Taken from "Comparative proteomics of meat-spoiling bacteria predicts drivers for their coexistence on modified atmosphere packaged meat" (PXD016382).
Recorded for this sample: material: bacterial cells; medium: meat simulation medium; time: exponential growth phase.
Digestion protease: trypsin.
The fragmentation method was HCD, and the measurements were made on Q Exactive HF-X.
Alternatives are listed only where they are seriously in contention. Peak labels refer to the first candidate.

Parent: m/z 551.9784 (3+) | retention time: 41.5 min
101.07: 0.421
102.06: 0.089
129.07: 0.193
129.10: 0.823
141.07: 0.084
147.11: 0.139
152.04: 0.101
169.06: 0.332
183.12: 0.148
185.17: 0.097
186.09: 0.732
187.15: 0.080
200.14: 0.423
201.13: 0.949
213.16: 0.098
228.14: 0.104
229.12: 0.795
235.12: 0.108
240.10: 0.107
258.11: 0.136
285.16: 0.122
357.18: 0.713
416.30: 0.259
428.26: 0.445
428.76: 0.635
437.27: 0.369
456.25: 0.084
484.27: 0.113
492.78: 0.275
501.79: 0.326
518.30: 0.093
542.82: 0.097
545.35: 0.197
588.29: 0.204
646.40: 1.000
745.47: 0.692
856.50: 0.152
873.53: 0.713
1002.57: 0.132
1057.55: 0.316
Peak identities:
  588.29 y5
  1057.55 y10
  186.09 b2
  285.16 b3
  169.06 b2-NH3
Proposed peptide: GQVLAKPGTITPHTSF [60%]
Measured neutral mass: 1652.913 Da